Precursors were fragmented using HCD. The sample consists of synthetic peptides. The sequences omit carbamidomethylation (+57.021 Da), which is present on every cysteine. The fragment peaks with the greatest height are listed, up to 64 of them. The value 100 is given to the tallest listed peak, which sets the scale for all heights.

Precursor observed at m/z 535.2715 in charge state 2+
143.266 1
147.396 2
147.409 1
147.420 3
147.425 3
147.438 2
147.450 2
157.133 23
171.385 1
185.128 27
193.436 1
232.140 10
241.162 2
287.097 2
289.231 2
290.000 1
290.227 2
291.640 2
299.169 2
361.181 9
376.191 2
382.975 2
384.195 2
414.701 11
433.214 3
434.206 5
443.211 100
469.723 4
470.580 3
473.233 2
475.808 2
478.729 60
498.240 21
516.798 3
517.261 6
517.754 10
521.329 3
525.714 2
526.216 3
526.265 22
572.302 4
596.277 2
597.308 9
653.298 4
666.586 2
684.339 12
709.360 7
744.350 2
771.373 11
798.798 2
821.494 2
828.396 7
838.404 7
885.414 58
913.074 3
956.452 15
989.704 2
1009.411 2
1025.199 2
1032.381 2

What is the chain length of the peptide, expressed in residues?
It contains 11 residues.

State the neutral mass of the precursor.
By the relation M = (m/z − 1.00728) × 2, M is 1068.528 Da.

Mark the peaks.
232.140 y(2) +GR
361.181 y(3) +E
498.240 y(4) +H
597.308 y(5) +V
684.339 y(6) +S
771.373 y(7) +S
828.396 y(8) +G
414.701 y(8)^2
885.414 y(9) +G
443.211 y(9)^2
956.452 y(10) +A
478.729 y(10)^2
185.128 b(2) +LA
299.169 b(4) +GG
473.233 b(6) +SS
572.302 b(7) +V
709.360 b(8) +H
838.404 b(9) +E
434.206 y(9)-18^2
469.723 y(10)-18^2
157.133 a(2)
526.265 parent-18^2

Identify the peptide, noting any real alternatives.
LAGGSSVHEGR
Certainty: 0.99

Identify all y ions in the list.
y2, y3, y4, y5, y6, y7, y8, y9 and y10.

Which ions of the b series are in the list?
b2, b4, b6, b7, b8 and b9.